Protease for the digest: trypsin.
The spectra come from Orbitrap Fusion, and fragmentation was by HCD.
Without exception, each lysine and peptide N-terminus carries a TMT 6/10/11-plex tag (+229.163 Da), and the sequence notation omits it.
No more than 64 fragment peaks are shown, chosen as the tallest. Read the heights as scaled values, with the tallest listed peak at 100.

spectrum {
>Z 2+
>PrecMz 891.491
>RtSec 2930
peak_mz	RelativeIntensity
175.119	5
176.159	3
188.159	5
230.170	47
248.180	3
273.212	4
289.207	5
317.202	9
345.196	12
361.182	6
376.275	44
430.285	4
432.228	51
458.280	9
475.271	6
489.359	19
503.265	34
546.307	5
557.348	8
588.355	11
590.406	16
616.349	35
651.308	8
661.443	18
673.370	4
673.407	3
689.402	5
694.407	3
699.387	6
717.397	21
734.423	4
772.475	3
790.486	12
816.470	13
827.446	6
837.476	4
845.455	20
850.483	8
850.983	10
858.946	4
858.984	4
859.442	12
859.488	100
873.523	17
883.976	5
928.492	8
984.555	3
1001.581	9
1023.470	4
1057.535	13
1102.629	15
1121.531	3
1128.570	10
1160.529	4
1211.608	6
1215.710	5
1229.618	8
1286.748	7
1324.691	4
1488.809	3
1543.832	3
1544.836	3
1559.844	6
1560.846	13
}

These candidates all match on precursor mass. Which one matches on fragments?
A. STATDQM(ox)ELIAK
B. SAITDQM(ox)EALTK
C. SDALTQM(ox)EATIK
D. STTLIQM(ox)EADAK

SDALTQM(ox)EATIK, candidate C.

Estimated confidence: firm, 99%
Annotated peaks: 230.170 -> whole tag | 289.207 -> a1 | 317.202 -> b1 | 376.275 -> y1 | 432.228 -> b2 | 475.271 -> a3 | 489.359 -> y2 | 503.265 -> b3 | 588.355 -> a4 | 590.406 -> y3 | 616.349 -> b4 | 661.443 -> y4 | 689.402 -> a5 | 699.387 -> b5-H2O | 717.397 -> b5 | 772.475 -> y5-H2O | 790.486 -> y5 | 827.446 -> b6-H2O | 845.455 -> b6 | 859.488 -> prec-CH4SO²⁺ | 873.523 -> y6-CH4SO | 928.492 -> b7-CH4SO | 1001.581 -> y7-CH4SO | 1057.535 -> b8-CH4SO | 1102.629 -> y8-CH4SO | 1121.531 -> b8 | 1128.570 -> b9-CH4SO | 1215.710 -> y9-CH4SO | 1229.618 -> b10-CH4SO | 1286.748 -> y10-CH4SO